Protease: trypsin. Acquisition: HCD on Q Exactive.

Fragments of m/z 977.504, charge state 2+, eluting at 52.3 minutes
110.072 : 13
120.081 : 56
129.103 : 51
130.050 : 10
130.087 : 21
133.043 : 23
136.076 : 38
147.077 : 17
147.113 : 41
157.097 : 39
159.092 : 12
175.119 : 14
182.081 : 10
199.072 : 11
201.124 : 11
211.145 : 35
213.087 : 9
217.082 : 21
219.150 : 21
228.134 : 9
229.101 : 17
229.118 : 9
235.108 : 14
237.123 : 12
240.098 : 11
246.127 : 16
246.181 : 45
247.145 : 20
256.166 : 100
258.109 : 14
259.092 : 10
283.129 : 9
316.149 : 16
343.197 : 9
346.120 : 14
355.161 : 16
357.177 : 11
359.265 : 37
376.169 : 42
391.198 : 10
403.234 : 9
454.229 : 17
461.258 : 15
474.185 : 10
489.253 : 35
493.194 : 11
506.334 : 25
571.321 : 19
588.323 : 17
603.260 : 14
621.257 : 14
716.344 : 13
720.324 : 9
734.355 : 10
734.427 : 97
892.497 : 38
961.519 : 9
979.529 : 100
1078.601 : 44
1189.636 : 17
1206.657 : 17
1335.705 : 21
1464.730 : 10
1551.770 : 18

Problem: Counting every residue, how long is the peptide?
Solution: Length: 18 residues.

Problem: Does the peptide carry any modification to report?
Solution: No modification to report.

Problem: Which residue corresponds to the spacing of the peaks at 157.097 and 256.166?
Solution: Delta = 99.069; match: valine (V) (residue mass 99.068).

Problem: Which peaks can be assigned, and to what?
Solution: 147.113 = y1 +K, 246.181 = y2 +V, 359.265 = y3 +I, 506.334 = y4 +F, 734.427 = y6 +PM, 892.497 = y8 +GT, 979.529 = y9 +S, 1078.601 = y10 +V, 1206.657 = y11 +Q, 1335.705 = y12 +E, 1464.730 = y13 +E, 1551.770 = y14 +S, 157.097 = b2 +GV, 256.166 = b3 +V, 403.234 = b4 +F, 130.087 = y1-NH3, 961.519 = y9-H2O, 1189.636 = y11-NH3, 129.103 = a2, 199.072 = internal SE-H2O, 217.082 = internal SE, 219.150 = internal VF-CO, 228.134 = internal QV, 229.101 = internal PM, 235.108 = internal FS, 240.098 = internal EQ-H2O, 247.145 = internal VF, 258.109 = internal EQ, 259.092 = internal EE, 357.177 = internal EQV, 376.169 = internal PMF, 474.185 = internal SEEQ, 489.253 = internal PMFI, 493.194 = internal FSEE, 588.323 = internal PMFIV, 120.081 = imm(F)

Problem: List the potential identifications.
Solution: GVVFSEEQVSGTPMFIVK
Estimated probability: 99%

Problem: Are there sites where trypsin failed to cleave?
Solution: None present.